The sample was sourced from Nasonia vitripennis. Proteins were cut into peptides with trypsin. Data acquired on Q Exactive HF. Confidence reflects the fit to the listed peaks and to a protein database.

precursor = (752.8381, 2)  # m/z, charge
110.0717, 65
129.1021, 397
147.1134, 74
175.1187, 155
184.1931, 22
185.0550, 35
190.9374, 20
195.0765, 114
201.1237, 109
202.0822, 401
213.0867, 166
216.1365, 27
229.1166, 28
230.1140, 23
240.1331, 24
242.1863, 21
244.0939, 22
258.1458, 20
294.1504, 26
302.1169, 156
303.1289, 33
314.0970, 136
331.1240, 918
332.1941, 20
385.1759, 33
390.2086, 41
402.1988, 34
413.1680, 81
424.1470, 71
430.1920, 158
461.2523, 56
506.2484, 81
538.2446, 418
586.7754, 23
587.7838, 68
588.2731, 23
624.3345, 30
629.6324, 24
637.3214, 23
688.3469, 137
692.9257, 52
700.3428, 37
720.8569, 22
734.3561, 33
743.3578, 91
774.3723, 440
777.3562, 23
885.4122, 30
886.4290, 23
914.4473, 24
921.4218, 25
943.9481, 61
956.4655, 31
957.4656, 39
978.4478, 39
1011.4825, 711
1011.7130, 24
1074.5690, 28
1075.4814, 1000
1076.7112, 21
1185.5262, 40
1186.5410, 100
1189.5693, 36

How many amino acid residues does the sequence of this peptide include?
14 residues.

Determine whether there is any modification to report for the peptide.
Reportable modification: yes; oxidation on M7.

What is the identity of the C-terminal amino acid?
Arginine (R).

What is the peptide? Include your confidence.
- SNEVPGM[Oxidation]PSEASQR - 99%

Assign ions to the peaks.
* 175.1187 = y1
* 390.2086 = y3
* 774.3723 = y7
* 1075.4814 = y10
* 538.2446 = y10^2+
* 587.7838 = y11^2+
* 202.0822 = b2
* 331.1240 = b3
* 430.1920 = b4
* 1011.4825 = y10-CH4SO
* 506.2484 = y10-CH4SO^2+
* 185.0550 = b2-NH3
* 314.0970 = b3-NH3
* 413.1680 = b4-NH3
* 303.1289 = a3
* 402.1988 = a4
* 201.1237 = EV-CO internal
* 229.1166 = EV internal
* 244.0939 = NE internal
* 302.1169 = PGM[Oxidation] internal